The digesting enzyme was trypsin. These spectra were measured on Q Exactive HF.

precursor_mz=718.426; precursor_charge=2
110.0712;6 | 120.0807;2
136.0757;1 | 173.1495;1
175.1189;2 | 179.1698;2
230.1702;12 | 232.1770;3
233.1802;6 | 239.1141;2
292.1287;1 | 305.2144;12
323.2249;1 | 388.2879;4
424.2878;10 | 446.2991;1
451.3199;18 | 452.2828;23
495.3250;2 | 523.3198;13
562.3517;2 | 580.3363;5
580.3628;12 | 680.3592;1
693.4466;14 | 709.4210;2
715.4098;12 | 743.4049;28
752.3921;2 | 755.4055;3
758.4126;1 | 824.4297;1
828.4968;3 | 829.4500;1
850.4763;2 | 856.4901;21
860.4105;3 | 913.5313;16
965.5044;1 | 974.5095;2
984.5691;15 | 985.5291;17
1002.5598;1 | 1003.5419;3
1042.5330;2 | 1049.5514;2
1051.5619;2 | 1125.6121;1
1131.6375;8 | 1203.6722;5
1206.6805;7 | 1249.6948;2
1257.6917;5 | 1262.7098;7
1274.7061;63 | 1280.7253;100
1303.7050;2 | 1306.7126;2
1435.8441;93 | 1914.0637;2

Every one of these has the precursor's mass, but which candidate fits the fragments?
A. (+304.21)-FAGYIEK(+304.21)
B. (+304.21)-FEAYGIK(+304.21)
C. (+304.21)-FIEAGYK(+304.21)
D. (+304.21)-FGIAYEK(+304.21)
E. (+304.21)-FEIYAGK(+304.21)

A = (+304.21)-FAGYIEK(+304.21).

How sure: secure, 99%
Fragment assignments: 1435.8441 prec, 743.4049 b4, 452.2828 b1, 856.4901 b5, 451.3199 y1, 985.5291 b6, 913.5313 y5, 984.5691 y6, 693.4466 y3, 523.3198 b2, 580.3628 y2, 715.4098 a4, 305.2144 cleaved tag, 424.2878 a1, 580.3363 b3, 828.4968 a5, 709.4210 prec-H2O(2+), 120.0807 immonium F, 562.3517 y2-H2O, 495.3250 a2, 136.0757 immonium Y, 292.1287 AGY internal